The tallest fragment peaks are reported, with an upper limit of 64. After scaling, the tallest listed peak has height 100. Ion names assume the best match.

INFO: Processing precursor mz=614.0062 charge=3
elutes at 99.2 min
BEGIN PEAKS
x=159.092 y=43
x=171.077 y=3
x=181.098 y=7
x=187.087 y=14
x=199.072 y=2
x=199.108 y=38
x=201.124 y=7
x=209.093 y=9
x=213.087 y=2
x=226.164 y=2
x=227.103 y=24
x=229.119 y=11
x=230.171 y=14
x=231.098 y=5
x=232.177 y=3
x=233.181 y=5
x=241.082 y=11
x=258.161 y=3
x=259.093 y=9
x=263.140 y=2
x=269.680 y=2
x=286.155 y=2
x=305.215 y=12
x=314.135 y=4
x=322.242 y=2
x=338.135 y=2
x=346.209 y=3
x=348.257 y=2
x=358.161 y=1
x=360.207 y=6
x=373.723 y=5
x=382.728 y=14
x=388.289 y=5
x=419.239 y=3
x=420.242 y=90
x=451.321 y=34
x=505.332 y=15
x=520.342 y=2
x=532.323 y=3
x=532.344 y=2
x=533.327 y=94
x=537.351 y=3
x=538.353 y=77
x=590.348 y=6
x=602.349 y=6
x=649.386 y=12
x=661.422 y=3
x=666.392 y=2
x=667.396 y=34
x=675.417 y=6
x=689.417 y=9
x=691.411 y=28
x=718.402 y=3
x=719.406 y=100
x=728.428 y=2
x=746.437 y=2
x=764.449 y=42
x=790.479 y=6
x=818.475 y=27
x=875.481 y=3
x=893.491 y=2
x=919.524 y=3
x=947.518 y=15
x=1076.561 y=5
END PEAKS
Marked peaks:
y1 451.321
y1^2 226.164
y2 538.353
y2^2 269.680
y3 667.396
y4 764.449
y4^2 382.728
y5 893.491
b1 420.242
b2 533.327
b3 719.406
b4 818.475
b5 947.518
b6 1076.561
y2-H2O 520.342
y3-H2O 649.386
y4-H2O 746.437
y4-H2O^2 373.723
y5-H2O 875.481
a2 505.332
a3 691.411
a4 790.479
a5 919.524
int(EP-CO) 199.108
int(VE-CO) 201.124
int(EP-H2O) 209.093
int(EP) 227.103
int(VE) 229.119
int(EE-CO) 231.098
int(EE-H2O) 241.082
int(WV-CO) 258.161
int(EE) 259.093
int(WV) 286.155
int(PES) 314.135
int(VEE) 358.161
Imm-W 159.092
intact tag 305.215
Rank 1: [+304.2071]-DIWVEEPESK[+304.2071]
Match confidence: 99%
Close rivals: none close
Modified residues: a TMTpro tag on the N-terminus and a TMTpro tag on K10; Mass error: +3.1 ppm; Intensity explained: 87%; Protein match: Amine oxidase [flavin-containing] A (Maoa, P21396); Organism: Rattus norvegicus; Neutral mass: 1838.997 Da; Residues the ladder does not order: none

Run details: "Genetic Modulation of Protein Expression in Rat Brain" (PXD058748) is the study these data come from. The sample under study is from Rattus norvegicus. Sample details: material: whole brain. enzyme=trypsin. The peptide ions were fragmented by HCD; the mass spectrometer was Orbitrap Fusion.